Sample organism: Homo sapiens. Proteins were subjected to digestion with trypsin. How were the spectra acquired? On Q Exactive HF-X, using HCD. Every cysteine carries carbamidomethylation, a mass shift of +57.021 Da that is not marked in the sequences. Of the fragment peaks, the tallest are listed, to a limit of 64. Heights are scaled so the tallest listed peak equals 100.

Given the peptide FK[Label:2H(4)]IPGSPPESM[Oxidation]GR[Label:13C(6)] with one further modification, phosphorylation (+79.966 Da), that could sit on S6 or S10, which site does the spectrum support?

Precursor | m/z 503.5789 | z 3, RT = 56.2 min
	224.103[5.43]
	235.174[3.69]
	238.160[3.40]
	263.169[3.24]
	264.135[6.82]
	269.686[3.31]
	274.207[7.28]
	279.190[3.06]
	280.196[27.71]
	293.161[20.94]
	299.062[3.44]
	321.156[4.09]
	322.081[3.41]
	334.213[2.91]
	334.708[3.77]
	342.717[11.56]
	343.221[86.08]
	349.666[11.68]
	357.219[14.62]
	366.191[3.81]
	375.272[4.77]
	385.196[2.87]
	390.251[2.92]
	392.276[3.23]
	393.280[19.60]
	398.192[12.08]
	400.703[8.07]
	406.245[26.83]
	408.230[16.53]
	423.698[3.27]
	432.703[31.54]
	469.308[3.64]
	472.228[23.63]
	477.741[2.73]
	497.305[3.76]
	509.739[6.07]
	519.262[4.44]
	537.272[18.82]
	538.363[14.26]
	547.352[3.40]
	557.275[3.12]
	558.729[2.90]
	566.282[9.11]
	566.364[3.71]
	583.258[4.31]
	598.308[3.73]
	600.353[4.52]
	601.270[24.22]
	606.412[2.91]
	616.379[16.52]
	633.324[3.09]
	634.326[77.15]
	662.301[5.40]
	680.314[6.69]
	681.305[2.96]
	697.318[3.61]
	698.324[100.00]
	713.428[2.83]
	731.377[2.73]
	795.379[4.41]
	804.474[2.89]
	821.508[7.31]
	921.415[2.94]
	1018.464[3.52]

The site is S6, and the peptide is written FK[Label:2H(4)]IPGS[Phospho]PPESM[Oxidation]GR[Label:13C(6)]. The assignment to S6 agrees with y4 at 472.228, y5 at 601.270 and y6 at 698.324, while the assignment to S10 does not.

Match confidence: 99%
Matched peaks: 698.324 -> y6; 634.326 -> y6-CH4SO; 432.703 -> y8-H3PO4 2+; 280.196 -> b2; 601.270 -> y5; 472.228 -> y4; 393.280 -> b3; 537.272 -> y5-CH4SO; 408.230 -> y4-CH4SO; 616.379 -> b6-H3PO4; 357.219 -> b7-H3PO4 2+; 398.192 -> y7 2+; 349.666 -> y6 2+; 566.282 -> y11-H3PO4 2+; 680.314 -> y6-H2O; 509.739 -> y10-H3PO4 2+; 375.272 -> b3-H2O; 795.379 -> y7; 583.258 -> y5-H2O; 366.191 -> y7-CH4SO 2+; 1018.464 -> y10-H3PO4; 322.081 -> internal PGS[Phospho]; 238.160 -> y2; 547.352 -> b5; 263.169 -> b2-NH3; 921.415 -> y9-H3PO4; 558.729 -> y10 2+; 385.196 -> y3; 713.428 -> b7-H3PO4; 731.377 -> y7-CH4SO